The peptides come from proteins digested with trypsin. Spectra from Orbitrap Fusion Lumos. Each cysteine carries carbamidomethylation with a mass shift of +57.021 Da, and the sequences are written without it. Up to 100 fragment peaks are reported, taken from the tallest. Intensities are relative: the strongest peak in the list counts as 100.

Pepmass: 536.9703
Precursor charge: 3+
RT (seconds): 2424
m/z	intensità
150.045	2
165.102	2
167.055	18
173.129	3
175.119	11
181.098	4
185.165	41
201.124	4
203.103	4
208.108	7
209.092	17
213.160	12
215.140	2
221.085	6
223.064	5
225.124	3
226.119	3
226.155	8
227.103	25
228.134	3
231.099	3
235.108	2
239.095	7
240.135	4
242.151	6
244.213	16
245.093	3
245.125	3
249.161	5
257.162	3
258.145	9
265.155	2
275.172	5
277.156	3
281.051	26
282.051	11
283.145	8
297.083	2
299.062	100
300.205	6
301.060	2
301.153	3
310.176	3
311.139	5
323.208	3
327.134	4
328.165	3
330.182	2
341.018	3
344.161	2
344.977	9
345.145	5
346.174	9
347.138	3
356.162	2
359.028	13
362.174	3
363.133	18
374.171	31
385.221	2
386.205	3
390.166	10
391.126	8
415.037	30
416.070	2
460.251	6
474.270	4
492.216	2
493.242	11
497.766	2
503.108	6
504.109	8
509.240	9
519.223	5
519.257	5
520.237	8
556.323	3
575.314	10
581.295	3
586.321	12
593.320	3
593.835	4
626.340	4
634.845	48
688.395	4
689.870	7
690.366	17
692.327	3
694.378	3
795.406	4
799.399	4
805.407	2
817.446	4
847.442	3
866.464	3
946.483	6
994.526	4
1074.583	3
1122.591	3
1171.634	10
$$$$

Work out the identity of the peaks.
275.172 y2
474.270 y4
575.314 y5
688.395 y6
817.446 y7
946.483 y8
1074.583 y9
1171.634 y10
586.321 y10^2
634.845 y11^2
213.160 b2
257.162 y2-H2O
258.145 y2-NH3
385.221 y3-H2O
386.205 y3-NH3
626.340 y11-NH3^2
689.870 y12-H2O^2
690.366 y12-NH3^2
323.208 b3-H2O
185.165 a2
301.153 internal TAQ
581.295 internal PPKEE
694.378 internal PPKEEL

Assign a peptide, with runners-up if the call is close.
VLQPPKEELTAQQK
Estimated confidence: 0.99

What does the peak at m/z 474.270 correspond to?
The signal at m/z 474.270 corresponds to y4, namely the last 4 residues (AQQK), charge 1+.

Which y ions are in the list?
y2, y4, y5, y6, y7, y8, y9, y10 and y11.

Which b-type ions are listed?
b2.

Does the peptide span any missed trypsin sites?
The chain stayed uncut after K6, which makes 1.